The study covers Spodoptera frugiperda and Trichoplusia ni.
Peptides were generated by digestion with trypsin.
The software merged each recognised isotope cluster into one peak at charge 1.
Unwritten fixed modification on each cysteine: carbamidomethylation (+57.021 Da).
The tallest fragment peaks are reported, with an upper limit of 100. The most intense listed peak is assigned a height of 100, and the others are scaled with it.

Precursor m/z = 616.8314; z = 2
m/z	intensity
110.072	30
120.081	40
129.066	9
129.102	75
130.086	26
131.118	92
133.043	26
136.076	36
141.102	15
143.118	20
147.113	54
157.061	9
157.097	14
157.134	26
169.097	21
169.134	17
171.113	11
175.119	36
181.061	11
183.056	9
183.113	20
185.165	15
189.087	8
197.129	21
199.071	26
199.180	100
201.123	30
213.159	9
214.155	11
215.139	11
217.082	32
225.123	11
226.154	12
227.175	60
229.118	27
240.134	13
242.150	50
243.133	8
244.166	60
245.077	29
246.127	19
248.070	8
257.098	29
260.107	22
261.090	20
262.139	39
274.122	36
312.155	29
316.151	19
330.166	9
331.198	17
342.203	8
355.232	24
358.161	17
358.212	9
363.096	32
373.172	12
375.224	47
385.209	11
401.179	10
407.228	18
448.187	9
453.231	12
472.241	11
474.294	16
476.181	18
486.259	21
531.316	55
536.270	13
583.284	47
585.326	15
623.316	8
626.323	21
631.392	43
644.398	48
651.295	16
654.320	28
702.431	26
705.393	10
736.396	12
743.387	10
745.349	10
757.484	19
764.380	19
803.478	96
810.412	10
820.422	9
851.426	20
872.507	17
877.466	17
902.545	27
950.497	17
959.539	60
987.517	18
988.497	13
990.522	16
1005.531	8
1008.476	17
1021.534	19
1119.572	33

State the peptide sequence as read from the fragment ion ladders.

The neutral mass is 1231.648 Da for the 2+ precursor at m/z 616.8314.

With water plus a proton (19.018) as the starting point, the y ladder from the C-terminus reads:
y1 147.113: +128.095 = K
y2 262.139: +115.026 = D
y3 375.224: +113.085 = L/I
y4 474.294: +99.070 = V
y5 531.316: +57.022 = G
y6 644.398: +113.082 = L/I
y7 757.484: +113.086 = L/I
y8 872.507: +115.023 = D
y9 959.539: +87.032 = S
y10 1119.572: +160.033 = C(+57.02)
Delta mass, final y ion to intact peptide (MH+): 113.08 = L/I

In the b series, reading runs from the N-terminus and begins at a proton (1.007):
b2 274.122: +273.115 = possibly C(+57.02) + L/I, or S + W
b4 476.181: +202.059 = possibly A + M, or D + S

The peptide comes out as ICSDILGVLDK, calculated mass 1231.648 Da. Note that the steps do not separate L from I.

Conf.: 99%
Ion assignments:
* 129.102 = y_1-18
* 130.086 = y_1-17
* 133.043 = imm C(cam)
* 147.113 = y_1
* 246.127 = a_2
* 262.139 = y_2
* 274.122 = b_2
* 375.224 = y_3
* 448.187 = a_4
* 474.294 = y_4
* 476.181 = b_4
* 531.316 = y_5
* 644.398 = y_6
* 757.484 = y_7
* 872.507 = y_8
* 959.539 = y_9
* 1119.572 = y_10